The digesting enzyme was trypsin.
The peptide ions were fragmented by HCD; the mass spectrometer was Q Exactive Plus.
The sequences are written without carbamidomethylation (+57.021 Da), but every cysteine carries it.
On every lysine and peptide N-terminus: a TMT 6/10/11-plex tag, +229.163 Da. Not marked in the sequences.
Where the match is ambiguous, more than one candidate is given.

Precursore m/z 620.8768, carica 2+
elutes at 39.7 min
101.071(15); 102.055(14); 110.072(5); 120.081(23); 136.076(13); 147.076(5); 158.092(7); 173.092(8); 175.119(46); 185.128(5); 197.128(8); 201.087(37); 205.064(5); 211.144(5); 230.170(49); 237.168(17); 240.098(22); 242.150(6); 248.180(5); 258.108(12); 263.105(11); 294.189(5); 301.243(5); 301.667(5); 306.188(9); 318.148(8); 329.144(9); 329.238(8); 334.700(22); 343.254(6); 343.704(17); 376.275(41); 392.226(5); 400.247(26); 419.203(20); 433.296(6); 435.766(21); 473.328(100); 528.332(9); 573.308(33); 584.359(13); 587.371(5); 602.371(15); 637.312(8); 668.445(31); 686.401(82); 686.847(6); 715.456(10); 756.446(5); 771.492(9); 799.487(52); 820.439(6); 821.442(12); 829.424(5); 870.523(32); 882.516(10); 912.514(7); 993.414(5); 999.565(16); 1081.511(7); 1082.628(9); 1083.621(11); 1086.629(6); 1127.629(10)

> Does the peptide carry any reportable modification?
The answer is no.

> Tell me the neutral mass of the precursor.
1239.739 Da, calculated as (m/z − 1.00728) × 2.

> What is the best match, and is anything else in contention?
VEDIPVLAR - 0.99

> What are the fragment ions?
102.06: imm(E)
158.09: y1-NH3
175.12: y1
230.17: tag ion
301.24: a1
329.24: b1
573.31: b3
668.45: y6
882.52: b6
912.51: y8

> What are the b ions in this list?
b1, b3 and b6.

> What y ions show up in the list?
y1, y6 and y8.